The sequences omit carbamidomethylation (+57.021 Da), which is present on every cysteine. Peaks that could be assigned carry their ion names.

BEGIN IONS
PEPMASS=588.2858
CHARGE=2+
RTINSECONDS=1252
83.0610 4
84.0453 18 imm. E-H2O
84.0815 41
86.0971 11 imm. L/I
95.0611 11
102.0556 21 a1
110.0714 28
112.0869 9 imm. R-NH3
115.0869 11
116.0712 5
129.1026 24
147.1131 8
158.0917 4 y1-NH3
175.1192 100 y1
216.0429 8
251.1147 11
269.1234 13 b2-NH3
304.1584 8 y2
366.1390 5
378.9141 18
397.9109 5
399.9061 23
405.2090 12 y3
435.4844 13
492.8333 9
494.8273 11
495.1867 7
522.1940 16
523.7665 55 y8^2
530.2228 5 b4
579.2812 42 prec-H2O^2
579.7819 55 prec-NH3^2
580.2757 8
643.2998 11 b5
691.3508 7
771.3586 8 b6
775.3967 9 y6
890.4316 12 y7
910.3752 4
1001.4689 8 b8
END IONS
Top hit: ERDELQTER [almost certain]
Molecular formula: C46H78N16O20; Monoisotopic mass: 1174.5578 Da; Error: -0.7 ppm; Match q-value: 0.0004

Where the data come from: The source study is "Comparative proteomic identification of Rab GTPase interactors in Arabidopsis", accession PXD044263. Organism(s): Arabidopsis thaliana. The peptides result from digestion with trypsin. Run on Q Exactive.